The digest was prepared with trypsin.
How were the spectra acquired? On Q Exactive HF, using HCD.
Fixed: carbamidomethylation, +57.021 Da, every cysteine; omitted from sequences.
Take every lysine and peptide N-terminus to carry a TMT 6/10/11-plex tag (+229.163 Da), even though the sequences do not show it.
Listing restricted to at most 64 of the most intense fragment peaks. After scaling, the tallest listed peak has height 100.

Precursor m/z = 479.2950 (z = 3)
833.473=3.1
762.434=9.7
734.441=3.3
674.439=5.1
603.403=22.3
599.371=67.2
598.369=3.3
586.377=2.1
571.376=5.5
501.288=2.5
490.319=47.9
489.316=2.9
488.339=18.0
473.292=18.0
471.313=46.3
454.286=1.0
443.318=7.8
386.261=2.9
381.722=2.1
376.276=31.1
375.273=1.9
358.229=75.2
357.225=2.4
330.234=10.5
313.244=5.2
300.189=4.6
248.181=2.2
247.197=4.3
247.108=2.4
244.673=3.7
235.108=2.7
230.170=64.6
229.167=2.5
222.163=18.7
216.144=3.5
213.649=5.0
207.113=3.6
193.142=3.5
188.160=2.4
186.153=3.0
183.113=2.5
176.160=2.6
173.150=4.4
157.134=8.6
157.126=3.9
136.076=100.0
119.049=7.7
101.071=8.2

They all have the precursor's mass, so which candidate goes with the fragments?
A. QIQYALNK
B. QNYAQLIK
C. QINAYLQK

QIQYALNK (A). The matched b and y ions number 9 for A, 2 for B and 3 for C.

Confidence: confident
What each peak is:
imm. Q: 101.071
imm. Y: 136.076
internal YA-CO: 207.113
intact tag: 230.170
internal YA: 235.108
a(1): 330.234
b(1): 358.229
y(1): 376.276
a(2): 443.318
b(2)-NH3: 454.286
b(2): 471.313
p-H2O+++: 473.292
y(2): 490.319
a(3): 571.376
y(3)-NH3: 586.377
b(3): 599.371
y(3): 603.403
y(4): 674.439
a(4): 734.441
b(4): 762.434
b(5): 833.473